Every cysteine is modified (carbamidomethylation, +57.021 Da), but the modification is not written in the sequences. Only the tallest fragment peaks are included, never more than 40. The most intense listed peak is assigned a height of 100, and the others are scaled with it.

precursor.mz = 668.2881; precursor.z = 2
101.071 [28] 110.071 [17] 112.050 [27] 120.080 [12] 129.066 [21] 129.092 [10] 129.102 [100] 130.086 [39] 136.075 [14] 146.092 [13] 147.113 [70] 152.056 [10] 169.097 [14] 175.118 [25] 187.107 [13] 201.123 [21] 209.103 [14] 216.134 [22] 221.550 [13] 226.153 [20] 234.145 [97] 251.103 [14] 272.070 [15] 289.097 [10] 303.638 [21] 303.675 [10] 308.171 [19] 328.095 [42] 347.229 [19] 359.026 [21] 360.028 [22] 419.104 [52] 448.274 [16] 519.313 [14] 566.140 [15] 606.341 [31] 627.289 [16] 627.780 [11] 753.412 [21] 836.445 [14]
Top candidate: QCM[Oxidation]M[Oxidation]FSATLSK
Probability correct: 99%
Also possible: n/a
Mods: oxidation on M3 and oxidation on M4; Chemical formula: C54H90N14O19S3; Calculated monoisotopic mass: 1334.5669 Da; Matched intensity: 62%; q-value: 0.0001; Source protein: ATP-dependent RNA helicase DDX39A (DDX39A, O00148); Position in protein: 222-232; Protein's organism: Homo sapiens; Measured neutral mass: 1334.562 Da
Annotated peaks: 101.071 -> a1; 120.080 -> Imm-F; 129.102 -> y1-18; 130.086 -> y1-17; 147.113 -> y1; 201.123 -> LS internal; 216.134 -> y2-18; 234.145 -> y2; 272.070 -> b2-17; 289.097 -> b2; 303.675 -> y6(2+); 347.229 -> y3; 419.104 -> b3-17; 448.274 -> y4; 519.313 -> y5; 566.140 -> b4-17; 606.341 -> y6; 753.412 -> y7; 836.445 -> y8-64

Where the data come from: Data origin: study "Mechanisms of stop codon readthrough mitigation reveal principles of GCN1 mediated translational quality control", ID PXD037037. Species in the dataset: Caenorhabditis elegans and Homo sapiens. Protease used: trypsin. The instrument was Q Exactive HF, and the fragmentation method was HCD.